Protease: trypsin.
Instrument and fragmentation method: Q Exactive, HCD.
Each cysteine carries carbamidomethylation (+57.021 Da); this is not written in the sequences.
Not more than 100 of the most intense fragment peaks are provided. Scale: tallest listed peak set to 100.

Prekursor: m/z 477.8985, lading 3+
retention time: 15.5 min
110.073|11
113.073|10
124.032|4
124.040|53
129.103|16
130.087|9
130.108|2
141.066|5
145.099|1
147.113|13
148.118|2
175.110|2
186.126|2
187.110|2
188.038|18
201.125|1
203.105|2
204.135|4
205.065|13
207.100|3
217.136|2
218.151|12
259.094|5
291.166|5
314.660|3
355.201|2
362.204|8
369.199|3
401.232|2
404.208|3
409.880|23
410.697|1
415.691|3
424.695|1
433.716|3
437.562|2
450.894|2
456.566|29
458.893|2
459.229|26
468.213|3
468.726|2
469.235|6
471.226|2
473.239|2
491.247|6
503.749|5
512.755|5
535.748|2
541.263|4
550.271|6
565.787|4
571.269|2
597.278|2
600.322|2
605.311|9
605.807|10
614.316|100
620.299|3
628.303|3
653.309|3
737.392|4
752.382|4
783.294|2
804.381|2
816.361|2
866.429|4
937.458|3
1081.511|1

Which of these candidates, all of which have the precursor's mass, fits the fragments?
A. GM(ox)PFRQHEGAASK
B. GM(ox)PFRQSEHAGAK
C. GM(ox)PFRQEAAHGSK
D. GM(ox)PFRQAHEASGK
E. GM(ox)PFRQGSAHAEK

GM(ox)PFRQAHEASGK, labeled D.

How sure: secure
Fragment matches: immonium H at 110.073, y1-H2O at 129.103, y1-NH3 at 130.087, y1-H2O 13C at 130.108, b2-CH4SO at 141.066, y1 at 147.113, y1 13C at 148.118, y2-H2O at 186.126, y2-NH3 at 187.110, y2 at 204.135, b2 at 205.065, y3 at 291.166, y6(2+) at 314.660, y4 at 362.204, internal PFR at 401.232, y11(3+) at 409.880, prec-CH4SO(3+) at 456.566, y12(3+) at 458.893, b8(2+) at 471.226, y5-H2O at 473.239, y5 at 491.247, b9(2+) at 535.748, y10(2+) at 565.787, b10(2+) at 571.269, y11-H2O(2+) at 605.311, y11-NH3(2+) at 605.807, y11(2+) at 614.316, y6 at 628.303, b7 at 804.381